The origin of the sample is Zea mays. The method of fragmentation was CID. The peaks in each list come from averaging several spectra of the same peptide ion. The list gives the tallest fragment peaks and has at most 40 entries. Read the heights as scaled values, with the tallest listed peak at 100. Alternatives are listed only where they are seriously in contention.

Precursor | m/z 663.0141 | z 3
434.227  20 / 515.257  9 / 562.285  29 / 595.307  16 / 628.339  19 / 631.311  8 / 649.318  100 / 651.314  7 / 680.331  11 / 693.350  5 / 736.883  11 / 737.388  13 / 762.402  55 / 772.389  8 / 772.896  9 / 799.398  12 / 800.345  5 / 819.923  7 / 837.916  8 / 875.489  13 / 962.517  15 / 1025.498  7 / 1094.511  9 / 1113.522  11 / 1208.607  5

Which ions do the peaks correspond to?
434.227 = y4 | 562.285 = y5 | 649.318 = y6 | 762.402 = y7 | 875.489 = y8 | 962.517 = y9 | 680.331 = y14++ | 736.883 = y15++ | 772.389 = y16++ | 837.916 = y17++ | 515.257 = b6 | 628.339 = b7 | 799.398 = b10 | 1025.498 = b12 | 631.311 = y6-H2O | 1094.511 = b13-H2O | 737.388 = y15++ M+1 | 772.896 = y16++ M+1

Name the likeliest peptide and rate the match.
AAGIMALGGGPESLLSQTASR
Match confidence: 99%

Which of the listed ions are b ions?
b6, b7, b10 and b12.

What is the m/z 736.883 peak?
The ion y15++ accounts for m/z 736.883: the last 15 residues (LGGGPESLLSQTASR), charge 2+.

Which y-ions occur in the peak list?
y4, y5, y6, y7, y8, y9, y14, y15, y16 and y17.